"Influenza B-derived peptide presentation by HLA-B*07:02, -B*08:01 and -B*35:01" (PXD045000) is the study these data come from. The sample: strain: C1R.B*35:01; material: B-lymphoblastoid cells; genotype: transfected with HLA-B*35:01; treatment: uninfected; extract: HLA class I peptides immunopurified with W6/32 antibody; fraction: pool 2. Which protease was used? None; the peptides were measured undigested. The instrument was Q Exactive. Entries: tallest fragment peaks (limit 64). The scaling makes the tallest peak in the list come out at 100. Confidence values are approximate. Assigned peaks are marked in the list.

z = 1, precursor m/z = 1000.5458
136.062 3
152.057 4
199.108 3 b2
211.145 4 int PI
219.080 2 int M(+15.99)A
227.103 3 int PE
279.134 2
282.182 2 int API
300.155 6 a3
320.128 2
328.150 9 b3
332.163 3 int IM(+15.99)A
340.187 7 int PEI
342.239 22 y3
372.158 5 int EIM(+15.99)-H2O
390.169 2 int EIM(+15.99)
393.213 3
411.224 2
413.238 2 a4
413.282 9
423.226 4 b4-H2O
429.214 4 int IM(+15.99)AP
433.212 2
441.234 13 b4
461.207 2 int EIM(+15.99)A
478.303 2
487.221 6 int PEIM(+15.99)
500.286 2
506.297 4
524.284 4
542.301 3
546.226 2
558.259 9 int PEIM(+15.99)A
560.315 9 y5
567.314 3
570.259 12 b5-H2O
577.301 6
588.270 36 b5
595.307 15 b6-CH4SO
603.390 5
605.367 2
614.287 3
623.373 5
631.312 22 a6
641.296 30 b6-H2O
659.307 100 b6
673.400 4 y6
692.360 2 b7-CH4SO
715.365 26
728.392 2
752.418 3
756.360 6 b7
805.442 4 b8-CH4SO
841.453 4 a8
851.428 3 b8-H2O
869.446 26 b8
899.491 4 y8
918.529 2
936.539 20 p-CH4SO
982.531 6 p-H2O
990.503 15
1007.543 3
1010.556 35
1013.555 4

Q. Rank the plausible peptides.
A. TPEIM(+15.99)APIL
How sure: high, 99%

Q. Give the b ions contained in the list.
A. b2, b3, b4, b5, b6, b7 and b8.

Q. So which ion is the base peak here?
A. The peak at m/z 659.307 comes from b6, that is, the first 6 residues (TPEIMA), charge 1+.

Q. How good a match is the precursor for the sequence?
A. The mass error is +7.4 ppm, as the calculated m/z is 1000.5383.

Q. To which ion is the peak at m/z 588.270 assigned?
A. That's b5 at m/z 588.270, in other words the first 5 residues (TPEIM), charge 1+.